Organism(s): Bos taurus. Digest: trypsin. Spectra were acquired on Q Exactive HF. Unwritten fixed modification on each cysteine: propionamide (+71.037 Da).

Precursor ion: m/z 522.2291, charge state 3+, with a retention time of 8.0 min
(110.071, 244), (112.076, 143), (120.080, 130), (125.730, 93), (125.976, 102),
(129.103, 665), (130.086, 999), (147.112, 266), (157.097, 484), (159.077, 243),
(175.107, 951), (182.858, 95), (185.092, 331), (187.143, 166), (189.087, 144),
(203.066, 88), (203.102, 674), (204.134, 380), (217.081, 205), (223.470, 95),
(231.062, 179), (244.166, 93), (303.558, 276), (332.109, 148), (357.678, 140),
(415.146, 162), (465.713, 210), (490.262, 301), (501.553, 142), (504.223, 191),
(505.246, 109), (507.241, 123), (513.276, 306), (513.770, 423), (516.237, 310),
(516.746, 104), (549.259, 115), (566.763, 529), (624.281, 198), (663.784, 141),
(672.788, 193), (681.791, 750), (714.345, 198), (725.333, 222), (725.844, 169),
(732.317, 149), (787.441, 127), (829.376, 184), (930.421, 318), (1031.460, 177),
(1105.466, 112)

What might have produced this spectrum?
TTDDTTTDSHSAQGK (0.99)

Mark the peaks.
| m/z | ion |
|---|---|
| 110.071 | H immonium |
| 129.103 | y1-18 |
| 130.086 | y1-17 |
| 147.112 | y1 |
| 159.077 | int. SA |
| 175.107 | a2 |
| 185.092 | b2-18 |
| 189.087 | int. TD-28 |
| 203.066 | int. DS |
| 203.102 | b2 |
| 204.134 | y2 |
| 217.081 | int. TD |
| 231.062 | int. DD |
| 332.109 | int. TDD |
| 357.678 | y7^2+ |
| 415.146 | b4-18 |
| 465.713 | y9^2+ |
| 490.262 | y5 |
| 507.241 | y10-18^2+ |
| 516.237 | y10^2+ |
| 566.763 | y11^2+ |
| 624.281 | y12^2+ |
| 672.788 | y13-18^2+ |
| 681.791 | y13^2+ |
| 714.345 | y7 |
| 732.317 | y14^2+ |
| 829.376 | y8 |
| 930.421 | y9 |
| 1031.460 | y10 |

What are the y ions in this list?
y1, y2, y5, y7, y8, y9, y10, y11, y12, y13 and y14.

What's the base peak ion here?
That peak, m/z 130.086, is y1-17: the last residue (K), charge 1+ after loss of ammonia.